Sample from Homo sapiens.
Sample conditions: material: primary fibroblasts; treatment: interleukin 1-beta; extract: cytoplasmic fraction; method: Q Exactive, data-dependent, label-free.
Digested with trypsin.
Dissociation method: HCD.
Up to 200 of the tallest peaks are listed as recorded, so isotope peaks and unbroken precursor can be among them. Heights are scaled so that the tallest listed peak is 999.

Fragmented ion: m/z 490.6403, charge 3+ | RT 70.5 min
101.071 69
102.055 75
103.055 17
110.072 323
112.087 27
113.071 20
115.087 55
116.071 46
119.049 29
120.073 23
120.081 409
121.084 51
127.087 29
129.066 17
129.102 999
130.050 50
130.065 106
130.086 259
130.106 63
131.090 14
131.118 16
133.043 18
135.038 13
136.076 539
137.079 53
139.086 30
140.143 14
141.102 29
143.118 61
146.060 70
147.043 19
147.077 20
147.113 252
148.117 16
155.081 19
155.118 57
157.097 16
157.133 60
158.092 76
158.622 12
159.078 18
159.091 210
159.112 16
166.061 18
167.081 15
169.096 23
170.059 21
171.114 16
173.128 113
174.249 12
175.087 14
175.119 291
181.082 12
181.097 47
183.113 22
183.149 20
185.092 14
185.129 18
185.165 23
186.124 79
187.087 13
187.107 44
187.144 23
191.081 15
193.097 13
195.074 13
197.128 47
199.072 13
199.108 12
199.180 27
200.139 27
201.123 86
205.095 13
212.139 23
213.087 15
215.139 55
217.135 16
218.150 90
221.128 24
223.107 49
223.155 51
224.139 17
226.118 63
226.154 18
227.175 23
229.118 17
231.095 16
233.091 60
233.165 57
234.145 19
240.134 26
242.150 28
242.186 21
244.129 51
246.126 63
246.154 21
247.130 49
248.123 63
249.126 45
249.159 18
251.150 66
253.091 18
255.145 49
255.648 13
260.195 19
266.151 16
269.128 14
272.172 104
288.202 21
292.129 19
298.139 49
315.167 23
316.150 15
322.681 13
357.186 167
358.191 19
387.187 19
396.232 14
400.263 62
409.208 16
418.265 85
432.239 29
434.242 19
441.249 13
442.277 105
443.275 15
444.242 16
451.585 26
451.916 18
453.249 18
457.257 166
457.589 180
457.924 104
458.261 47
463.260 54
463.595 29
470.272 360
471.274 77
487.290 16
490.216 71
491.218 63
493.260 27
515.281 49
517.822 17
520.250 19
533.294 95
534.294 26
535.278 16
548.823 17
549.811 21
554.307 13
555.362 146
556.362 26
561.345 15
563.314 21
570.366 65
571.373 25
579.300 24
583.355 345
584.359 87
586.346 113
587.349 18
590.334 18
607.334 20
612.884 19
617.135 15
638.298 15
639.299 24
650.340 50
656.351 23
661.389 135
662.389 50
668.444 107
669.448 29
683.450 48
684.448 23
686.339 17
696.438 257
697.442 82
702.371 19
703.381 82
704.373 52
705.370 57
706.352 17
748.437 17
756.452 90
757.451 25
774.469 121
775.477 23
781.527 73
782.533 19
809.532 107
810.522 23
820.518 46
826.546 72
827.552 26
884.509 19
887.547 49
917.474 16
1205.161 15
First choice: RAELILLKDSLAK
Confidence: 99%
Chemical formula: C66H120N18O19 | Monoisotopic mass: 1468.8977 Da | Explained intensity: 41% | From protein: GRIP and coiled-coil domain-containing protein 2 (GCC2, Q8IWJ2) | Order taken from the database: R1-E3, S10-L11
Labelled peaks: 102.055 [imm(E)] | 112.087 [imm(R-NH3)] | 129.102 [y1-H2O] | 130.086 [y1-NH3] | 131.090 [y1-NH3 isotope] | 147.113 [y1] | 148.117 [y1 isotope] | 200.139 [y2-H2O] | 201.123 [y2-NH3] | 218.150 [y2] | 298.139 [internal DSL-H2O] | 316.150 [internal DSL] | 322.681 [y6-NH3++] | 357.186 [b3] | 358.191 [b3 isotope] | 387.187 [internal DSLA] | 418.265 [y4] | 442.277 [a4] | 444.242 [internal LKDS] | 453.249 [b4-NH3] | 470.272 [b4] | 471.274 [b4 isotope] | 515.281 [y5-H2O] | 517.822 [b9-H2O++] | 533.294 [y5] | 534.294 [y5 isotope] | 555.362 [a5] | 556.362 [a5 isotope] | 583.355 [b5] | 584.359 [b5 isotope] | 612.884 [y11-H2O++] | 661.389 [y6] | 662.389 [y6 isotope] | 668.444 [a6] | 669.448 [a6 isotope] | 696.438 [b6] | 697.442 [b6 isotope] | 756.452 [y7-H2O] | 757.451 [y7-H2O isotope] | 774.469 [y7] | 775.477 [y7 isotope] | 781.527 [a7] | 782.533 [a7 isotope] | 809.532 [b7] | 887.547 [y8]